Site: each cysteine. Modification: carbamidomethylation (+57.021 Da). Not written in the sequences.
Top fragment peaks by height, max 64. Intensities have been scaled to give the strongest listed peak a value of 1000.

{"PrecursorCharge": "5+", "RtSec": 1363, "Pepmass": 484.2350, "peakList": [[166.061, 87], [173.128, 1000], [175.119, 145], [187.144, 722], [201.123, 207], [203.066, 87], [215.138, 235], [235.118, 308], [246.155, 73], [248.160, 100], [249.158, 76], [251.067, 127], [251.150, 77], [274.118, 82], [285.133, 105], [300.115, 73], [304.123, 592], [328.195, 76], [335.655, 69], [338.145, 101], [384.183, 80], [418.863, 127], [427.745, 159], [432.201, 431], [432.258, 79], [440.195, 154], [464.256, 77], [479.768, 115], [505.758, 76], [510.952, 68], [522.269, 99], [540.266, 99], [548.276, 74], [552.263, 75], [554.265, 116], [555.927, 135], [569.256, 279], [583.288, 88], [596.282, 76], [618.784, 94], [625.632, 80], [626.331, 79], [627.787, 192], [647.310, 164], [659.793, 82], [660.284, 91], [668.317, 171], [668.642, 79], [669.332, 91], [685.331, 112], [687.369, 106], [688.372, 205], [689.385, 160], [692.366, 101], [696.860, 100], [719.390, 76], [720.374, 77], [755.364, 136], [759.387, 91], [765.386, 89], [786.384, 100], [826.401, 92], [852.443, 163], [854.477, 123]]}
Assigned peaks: 175.119 = y1 | 432.201 = y3 | 569.256 = y4 | 285.133 = y4(2+) | 668.317 = y5 | 755.364 = y6 | 826.401 = y7 | 659.793 = y11(2+) | 440.195 = y11(3+) | 555.927 = y14(3+) | 201.123 = b2 | 627.787 = y11-64(2+) | 173.128 = a2 | 338.145 = EAH internal
Peptide call: TVTLEAHPHLPM[Oxidation]TM[Oxidation]ASVHPCR
Match probability: 0.90
Not ruled out: -
Mass error: -2.6 ppm
Matched intensity: 34%
Cleavages seen: 9 of 20
Order not fixed by the main ion series: T1-V2, T3-H7, P8-L10, P11-M14, P19-C20

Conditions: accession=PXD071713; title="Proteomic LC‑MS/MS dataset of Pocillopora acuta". The sample was taken from Pocillopora acuta. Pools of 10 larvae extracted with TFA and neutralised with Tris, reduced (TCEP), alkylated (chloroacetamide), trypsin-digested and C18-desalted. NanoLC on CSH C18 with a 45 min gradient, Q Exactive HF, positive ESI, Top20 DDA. Sample details: material: whole larvae (pool of 10); time: stage 4 settler. The peptides come from proteins digested with trypsin. Run on Q Exactive HF, fragmented with HCD.